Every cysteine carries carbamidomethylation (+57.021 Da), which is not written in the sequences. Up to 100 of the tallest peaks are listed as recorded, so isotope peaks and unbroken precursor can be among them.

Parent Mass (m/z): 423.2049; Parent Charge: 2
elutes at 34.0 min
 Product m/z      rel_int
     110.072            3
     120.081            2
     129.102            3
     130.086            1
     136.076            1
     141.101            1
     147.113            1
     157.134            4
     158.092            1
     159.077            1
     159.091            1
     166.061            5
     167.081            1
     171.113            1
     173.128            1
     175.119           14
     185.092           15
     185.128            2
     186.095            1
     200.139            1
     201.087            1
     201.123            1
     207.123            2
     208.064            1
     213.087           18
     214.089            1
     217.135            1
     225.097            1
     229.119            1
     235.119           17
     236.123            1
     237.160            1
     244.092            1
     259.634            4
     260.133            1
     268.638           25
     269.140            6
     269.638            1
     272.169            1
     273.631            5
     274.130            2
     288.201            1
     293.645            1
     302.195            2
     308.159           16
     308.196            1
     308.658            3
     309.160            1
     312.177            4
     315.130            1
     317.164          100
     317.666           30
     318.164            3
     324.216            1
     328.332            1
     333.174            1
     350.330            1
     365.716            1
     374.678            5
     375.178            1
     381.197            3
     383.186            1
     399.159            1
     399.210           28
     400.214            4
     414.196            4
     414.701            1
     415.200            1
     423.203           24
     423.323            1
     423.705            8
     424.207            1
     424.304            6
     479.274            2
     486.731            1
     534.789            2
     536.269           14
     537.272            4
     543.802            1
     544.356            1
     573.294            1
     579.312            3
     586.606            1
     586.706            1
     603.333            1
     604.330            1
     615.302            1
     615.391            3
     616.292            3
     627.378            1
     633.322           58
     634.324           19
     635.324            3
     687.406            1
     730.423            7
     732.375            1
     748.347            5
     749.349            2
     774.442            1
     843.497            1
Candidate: PDPHSHR (99%)
Modified residues: none | Molecular formula: C35H52N14O11 | Calculated monoisotopic mass: 844.3940 Da | Species: Homo sapiens
Assignments: y(5)(2+) (317.164), y(5) (633.322), y(5)(2+) iso1 (317.666), y(3) (399.210), y(4)(2+) (268.638), precursor(2+) (423.203), y(5) iso1 (634.324), b(2) (213.087), int PH (235.119), y(5)-18(2+) (308.159), a(2) (185.092), y(1) (175.119), y(4) (536.269), precursor(2+) iso1 (423.705), y(4)(2+) iso1 (269.140), y(6)(2+) (374.678), y(6) (748.347), y(3) iso1 (400.214), y(4)-18(2+) (259.634), y(4) iso1 (537.272), y(2) (312.177), precursor-18(2+) (414.196), y(5)(2+) iso2 (318.164), y(5)-18(2+) iso1 (308.658), immonium H (110.072), y(3)-18 (381.197), y(5)-17 (616.292), y(5) iso2 (635.324), int PH-28 (207.123), y(6) iso1 (749.349), b(2) iso1 (214.089), precursor(2+) iso2 (424.207), int PH iso1 (236.123), y(6)(2+) iso1 (375.178), int HS (225.097), y(1)-17 (158.092), y(4)-18(2+) iso1 (260.133), precursor-18(2+) iso2 (415.200), precursor-18(2+) iso1 (414.701), a(2) iso1 (186.095), y(5)-18(2+) iso2 (309.160)

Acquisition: The sample analysed here came from Homo sapiens. MS2 fragmentation method: HCD.